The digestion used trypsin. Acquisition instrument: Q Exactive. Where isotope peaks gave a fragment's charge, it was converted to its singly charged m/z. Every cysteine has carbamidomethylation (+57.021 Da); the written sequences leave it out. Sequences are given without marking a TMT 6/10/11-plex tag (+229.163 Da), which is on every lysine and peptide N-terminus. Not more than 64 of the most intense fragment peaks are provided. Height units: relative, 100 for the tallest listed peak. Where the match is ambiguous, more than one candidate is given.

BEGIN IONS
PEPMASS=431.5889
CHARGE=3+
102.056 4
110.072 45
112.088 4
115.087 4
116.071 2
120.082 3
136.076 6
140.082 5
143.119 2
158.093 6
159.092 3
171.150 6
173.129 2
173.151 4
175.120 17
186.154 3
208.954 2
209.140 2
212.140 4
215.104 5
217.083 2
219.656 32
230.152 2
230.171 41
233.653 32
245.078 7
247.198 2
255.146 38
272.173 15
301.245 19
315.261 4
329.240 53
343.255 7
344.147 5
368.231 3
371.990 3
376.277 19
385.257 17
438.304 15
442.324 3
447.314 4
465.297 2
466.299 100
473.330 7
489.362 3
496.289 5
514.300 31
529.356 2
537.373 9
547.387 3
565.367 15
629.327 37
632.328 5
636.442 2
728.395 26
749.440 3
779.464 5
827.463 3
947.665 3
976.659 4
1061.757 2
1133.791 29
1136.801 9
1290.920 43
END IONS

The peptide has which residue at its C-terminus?
Arginine, i.e. R.

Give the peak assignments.
E immonium at 102.056, H immonium at 110.072, R-NH3 immonium at 112.088, y1-NH3 at 158.093, y1 at 175.120, VD internal at 215.104, DE-CO internal at 217.083, tag ion at 230.171, b2++ at 233.653, DE internal at 245.078, y2-NH3 at 255.146, y2 at 272.173, a1 at 301.245, b1 at 329.240, VDE internal at 344.147, y3-NH3 at 368.231, y3 at 385.257, a2 at 438.304, b2 at 466.299, y4-H2O at 496.289, y4 at 514.300, a3 at 537.373, b3 at 565.367, y5 at 629.327, y6 at 728.395, b5 at 779.464, y7 at 827.463

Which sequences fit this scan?
1. VHVVDELPR	99%